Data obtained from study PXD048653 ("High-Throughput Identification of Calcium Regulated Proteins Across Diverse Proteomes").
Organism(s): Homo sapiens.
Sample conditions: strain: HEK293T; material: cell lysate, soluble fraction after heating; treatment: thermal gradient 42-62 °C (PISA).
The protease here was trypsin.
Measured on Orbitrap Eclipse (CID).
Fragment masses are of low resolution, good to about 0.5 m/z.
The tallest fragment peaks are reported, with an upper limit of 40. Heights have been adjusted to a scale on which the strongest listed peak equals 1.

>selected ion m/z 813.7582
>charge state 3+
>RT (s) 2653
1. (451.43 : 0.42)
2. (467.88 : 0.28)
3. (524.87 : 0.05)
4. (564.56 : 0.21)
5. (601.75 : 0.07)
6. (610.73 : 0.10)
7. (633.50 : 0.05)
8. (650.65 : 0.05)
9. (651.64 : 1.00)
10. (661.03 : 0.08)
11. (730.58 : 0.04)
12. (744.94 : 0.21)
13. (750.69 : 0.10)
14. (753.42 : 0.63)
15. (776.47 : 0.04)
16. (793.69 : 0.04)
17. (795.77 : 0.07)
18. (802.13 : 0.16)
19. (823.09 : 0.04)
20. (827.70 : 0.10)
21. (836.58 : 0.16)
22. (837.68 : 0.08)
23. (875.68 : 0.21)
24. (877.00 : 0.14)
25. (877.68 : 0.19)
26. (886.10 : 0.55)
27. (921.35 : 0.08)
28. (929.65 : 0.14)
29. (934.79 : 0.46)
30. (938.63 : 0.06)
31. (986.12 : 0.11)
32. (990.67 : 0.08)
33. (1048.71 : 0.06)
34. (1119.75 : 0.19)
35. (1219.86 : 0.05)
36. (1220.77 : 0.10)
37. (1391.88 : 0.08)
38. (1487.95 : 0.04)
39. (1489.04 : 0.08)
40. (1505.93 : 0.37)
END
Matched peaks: {"y1+ +K(+304.21)": 451.43, "y2+ +L": 564.56, "y3+ +S": 651.64, "y4+ +V": 750.69, "y5+ +S": 837.68, "y6+ +P": 934.79, "y6++": 467.88, "y7+ +N": 1048.71, "y7++": 524.87, "y9+ +GN": 1219.86, "y9++": 610.73, "y10++ +T": 661.03, "b6+": 776.47, "b7+ +V": 875.68, "b8+ +D": 990.67, "b9+ +E": 1119.75, "b10+ +T": 1220.77, "b12+ +GN": 1391.88, "b13+ +N": 1505.93, "b13++": 753.42, "b14++ +P": 802.13, "b17++ +SVS": 938.63, "b13-H2O+": 1487.95, "b15-H2O++": 836.58, "b16-H2O++": 886.10, "b17-H2O++": 929.65, "b18-H2O++": 986.12}
Proposed peptides:
* (+304.21)-GGGEGNVDETGNNPSVSLK(+304.21) (prob. 99%)
Modifications: a TMTpro tag on the N-terminus and a TMTpro tag on K19 | Chemical formula: C89[13C]14H169N25[15N]4O38 | Calculated mass: 2438.2534 Da | Error: -0.3 ppm | Bond coverage: 12 of 18 | Observed mass: 2438.253 Da | Stretches of unproven order: G1-N6, G11-N12